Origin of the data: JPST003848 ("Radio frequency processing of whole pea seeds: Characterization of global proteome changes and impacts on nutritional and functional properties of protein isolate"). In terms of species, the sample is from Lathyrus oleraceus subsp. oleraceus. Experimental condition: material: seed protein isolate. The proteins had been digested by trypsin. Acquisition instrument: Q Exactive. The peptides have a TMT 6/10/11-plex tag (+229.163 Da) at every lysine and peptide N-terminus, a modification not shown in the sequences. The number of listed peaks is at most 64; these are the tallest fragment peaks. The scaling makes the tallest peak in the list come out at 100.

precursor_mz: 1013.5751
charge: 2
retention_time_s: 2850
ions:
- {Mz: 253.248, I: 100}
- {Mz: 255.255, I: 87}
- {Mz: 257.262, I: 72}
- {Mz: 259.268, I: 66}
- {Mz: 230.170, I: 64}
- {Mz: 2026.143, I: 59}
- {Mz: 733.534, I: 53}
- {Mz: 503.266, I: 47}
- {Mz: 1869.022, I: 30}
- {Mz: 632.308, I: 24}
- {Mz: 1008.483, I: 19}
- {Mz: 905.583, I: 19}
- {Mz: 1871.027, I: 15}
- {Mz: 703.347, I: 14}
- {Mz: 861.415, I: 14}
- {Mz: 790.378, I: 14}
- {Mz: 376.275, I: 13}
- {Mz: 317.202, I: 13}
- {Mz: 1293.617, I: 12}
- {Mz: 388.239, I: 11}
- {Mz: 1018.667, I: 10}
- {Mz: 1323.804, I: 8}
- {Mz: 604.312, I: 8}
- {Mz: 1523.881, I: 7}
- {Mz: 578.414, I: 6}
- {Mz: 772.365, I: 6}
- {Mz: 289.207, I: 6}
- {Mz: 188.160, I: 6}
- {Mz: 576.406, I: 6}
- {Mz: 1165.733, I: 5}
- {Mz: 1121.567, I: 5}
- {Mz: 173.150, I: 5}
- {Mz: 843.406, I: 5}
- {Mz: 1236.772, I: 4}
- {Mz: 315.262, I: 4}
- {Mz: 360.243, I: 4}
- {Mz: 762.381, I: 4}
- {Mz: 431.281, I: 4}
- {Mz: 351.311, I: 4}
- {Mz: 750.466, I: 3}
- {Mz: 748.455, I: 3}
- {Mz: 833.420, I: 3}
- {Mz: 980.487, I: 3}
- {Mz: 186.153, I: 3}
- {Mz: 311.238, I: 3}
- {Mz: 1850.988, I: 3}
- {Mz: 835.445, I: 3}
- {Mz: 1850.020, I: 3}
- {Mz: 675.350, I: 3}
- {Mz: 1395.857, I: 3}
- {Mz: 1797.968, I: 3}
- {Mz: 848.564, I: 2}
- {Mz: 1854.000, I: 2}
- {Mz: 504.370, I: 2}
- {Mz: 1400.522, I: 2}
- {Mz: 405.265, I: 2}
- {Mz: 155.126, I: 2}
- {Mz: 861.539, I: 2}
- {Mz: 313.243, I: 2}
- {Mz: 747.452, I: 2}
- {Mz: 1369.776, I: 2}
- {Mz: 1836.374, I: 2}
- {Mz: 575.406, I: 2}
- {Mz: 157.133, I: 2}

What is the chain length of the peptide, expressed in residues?
13 residues in total.

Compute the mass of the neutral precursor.
(m/z − 1.00728) × 2 = 2025.136 Da.

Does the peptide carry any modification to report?
Nope.

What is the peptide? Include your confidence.
SADEASAFIGDKK, probability 99%

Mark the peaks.
230.170 = cleaved tag; 2026.143 = prec; 733.534 = y2; 503.266 = b3; 632.308 = b4; 1008.483 = b8; 905.583 = y4; 703.347 = b5; 861.415 = b7; 790.378 = b6; 376.275 = y1; 317.202 = b1; 1293.617 = b11; 388.239 = b2; 1018.667 = y5; 1323.804 = y8; 604.312 = a4; 1523.881 = y10; 772.365 = b6-H2O; 289.207 = a1; 1165.733 = y6; 1121.567 = b9; 843.406 = b7-H2O; 1236.772 = y7; 360.243 = a2; 762.381 = a6; 833.420 = a7; 980.487 = a8; 675.350 = a5; 848.564 = y3

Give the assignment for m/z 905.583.
The peak at m/z 905.583 comes from y4, that is, the last 4 residues (GDKK), charge 1+.